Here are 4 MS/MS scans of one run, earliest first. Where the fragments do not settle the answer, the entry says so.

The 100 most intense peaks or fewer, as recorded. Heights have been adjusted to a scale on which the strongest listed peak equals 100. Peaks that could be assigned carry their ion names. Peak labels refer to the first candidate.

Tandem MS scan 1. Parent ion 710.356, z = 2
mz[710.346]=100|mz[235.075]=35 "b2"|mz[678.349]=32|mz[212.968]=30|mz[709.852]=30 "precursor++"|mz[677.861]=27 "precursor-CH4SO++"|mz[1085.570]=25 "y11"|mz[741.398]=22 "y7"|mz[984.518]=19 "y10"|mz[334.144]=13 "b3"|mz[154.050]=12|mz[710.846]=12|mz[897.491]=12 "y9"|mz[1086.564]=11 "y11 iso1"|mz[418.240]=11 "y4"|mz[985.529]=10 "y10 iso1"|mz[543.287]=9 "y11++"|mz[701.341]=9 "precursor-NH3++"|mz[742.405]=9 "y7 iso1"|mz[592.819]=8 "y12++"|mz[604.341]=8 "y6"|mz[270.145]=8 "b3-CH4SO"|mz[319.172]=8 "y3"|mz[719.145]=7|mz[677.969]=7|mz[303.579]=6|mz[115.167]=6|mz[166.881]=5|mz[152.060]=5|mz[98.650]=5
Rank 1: SM[Oxidation]VTSGVHSVVGSR selected as M+1
Estimated confidence: 99%

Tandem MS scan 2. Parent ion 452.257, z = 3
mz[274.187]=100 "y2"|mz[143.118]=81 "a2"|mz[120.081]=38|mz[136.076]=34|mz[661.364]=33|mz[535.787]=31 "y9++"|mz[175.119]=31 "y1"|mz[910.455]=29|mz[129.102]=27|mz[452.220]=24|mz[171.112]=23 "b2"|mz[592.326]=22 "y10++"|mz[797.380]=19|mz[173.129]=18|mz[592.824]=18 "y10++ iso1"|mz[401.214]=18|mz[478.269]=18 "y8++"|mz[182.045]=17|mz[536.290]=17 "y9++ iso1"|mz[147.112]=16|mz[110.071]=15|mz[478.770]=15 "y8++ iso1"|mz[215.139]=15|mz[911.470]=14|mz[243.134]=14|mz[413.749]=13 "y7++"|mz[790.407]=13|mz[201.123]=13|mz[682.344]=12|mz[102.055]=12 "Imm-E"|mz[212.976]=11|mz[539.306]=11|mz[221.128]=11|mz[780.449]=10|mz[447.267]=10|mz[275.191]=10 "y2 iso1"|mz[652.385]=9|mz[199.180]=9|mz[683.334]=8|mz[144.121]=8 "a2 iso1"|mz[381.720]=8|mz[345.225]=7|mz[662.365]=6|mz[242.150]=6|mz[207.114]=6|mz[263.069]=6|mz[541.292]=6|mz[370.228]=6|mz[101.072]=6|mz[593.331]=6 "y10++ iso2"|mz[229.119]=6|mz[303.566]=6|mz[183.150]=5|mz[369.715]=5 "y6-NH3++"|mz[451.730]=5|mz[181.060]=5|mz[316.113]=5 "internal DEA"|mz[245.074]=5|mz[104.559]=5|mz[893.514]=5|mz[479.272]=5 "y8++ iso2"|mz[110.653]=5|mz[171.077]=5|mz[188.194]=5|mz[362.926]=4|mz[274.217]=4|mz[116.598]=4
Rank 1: GIIDEAPLRDVR selected as M+1
Estimated confidence: 99%

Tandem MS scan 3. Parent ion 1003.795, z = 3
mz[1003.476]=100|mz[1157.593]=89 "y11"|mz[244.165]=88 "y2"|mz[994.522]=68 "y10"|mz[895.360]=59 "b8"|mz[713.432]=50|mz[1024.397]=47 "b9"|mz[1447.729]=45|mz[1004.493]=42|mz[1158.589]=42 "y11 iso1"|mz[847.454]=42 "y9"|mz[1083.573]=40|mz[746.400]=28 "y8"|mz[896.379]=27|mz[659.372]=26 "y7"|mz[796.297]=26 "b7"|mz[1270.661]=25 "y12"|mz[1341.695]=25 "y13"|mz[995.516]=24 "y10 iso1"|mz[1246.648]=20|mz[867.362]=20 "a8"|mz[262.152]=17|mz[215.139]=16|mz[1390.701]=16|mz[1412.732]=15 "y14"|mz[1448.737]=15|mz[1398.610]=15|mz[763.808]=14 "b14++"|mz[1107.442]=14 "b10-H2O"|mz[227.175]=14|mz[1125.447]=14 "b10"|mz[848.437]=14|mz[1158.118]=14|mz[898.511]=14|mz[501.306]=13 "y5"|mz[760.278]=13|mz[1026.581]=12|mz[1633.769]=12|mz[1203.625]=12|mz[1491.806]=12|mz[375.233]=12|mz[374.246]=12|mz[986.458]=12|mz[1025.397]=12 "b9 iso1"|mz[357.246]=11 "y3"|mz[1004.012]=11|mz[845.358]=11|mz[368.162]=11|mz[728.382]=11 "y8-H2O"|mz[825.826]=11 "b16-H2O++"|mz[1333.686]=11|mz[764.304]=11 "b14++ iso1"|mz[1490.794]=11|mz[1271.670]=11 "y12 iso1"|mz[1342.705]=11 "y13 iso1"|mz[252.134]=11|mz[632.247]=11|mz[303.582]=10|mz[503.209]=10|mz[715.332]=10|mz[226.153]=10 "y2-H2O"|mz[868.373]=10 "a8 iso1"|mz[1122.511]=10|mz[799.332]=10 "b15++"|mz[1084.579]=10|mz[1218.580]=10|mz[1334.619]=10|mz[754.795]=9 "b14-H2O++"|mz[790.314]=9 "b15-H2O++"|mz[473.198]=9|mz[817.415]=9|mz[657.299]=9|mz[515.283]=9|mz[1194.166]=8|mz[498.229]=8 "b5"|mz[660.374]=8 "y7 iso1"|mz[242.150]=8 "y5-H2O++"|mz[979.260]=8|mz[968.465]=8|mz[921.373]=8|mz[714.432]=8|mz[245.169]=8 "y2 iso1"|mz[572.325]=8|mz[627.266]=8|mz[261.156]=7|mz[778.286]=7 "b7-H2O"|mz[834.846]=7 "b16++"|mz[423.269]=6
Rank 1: ASTTHC[Trioxidation]FVETGSQEAAAIYFTSGTSGLPK
Estimated confidence: 85%

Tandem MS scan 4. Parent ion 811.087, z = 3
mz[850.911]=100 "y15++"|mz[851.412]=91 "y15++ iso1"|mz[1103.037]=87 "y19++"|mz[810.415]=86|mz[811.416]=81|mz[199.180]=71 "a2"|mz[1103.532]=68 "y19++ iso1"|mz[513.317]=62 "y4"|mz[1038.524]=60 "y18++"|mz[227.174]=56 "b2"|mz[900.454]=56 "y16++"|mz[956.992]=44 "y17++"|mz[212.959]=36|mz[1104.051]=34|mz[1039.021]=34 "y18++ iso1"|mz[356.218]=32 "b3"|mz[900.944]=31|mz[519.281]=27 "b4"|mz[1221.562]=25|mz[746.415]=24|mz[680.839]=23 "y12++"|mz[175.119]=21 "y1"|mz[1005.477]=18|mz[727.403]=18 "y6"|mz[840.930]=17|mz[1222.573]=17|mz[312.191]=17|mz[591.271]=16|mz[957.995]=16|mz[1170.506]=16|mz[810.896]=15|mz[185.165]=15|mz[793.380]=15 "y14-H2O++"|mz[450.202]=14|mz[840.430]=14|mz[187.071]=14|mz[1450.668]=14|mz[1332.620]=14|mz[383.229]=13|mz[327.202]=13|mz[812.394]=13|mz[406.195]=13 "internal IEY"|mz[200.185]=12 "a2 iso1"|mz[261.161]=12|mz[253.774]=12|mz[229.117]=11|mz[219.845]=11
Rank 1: IIEYLVPQDGPEQSLVDQPLR + a sodium ion in place of a proton (+21.982 Da) (site open)
Estimated confidence: 40%

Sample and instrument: The sample is from Bos taurus. Sample details: strain: German Holstein; material: kidney cortex and medulla; medium: total mixed ration, 15% crude protein. The proteins underwent trypsin digestion. Recorded on Q Exactive HF.